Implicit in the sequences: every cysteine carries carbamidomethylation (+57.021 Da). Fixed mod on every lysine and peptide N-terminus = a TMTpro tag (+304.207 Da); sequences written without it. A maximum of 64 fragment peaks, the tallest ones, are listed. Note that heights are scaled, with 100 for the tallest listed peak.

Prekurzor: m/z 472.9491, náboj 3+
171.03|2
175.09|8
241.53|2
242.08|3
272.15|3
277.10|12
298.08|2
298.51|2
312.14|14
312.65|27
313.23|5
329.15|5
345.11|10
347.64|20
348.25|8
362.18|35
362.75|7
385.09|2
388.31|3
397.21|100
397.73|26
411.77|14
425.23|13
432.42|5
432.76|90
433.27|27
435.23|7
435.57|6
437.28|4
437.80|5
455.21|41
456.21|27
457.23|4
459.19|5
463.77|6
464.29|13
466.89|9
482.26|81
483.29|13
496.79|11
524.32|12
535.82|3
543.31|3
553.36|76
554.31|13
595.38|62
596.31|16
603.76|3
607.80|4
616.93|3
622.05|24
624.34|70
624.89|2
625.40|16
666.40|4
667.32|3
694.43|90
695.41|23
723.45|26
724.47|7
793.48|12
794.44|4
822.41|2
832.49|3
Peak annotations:
y4^2	362.18
y5 +A	793.48
y5^2	397.21
b3 +DFG	624.34
b4^2 +A	348.25
b3^2 or y3^2	312.65
b6^2 or y1-H2O	433.27
Shortlist:
1. DFGAVATK - high, 90%
Precursor mass error: -1.0 ppm
Explained intensity: 24%
Cleavages seen: 2 of 7
Protein match: Branched-chain amino acid ABC transporter, amino acid-binding protein (KY5_1964, A0A291Q5U5)
Position in protein: 230-237
Species: Streptomyces formicae
Measured neutral mass: 1415.825 Da

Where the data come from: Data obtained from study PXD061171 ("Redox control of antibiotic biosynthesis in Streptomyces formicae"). Sample species: Streptomyces formicae. Cleaved with trypsin. The fragmentation method was CID, and the measurements were made on Orbitrap Eclipse. The fragment scans are low resolution (about ±0.5 m/z).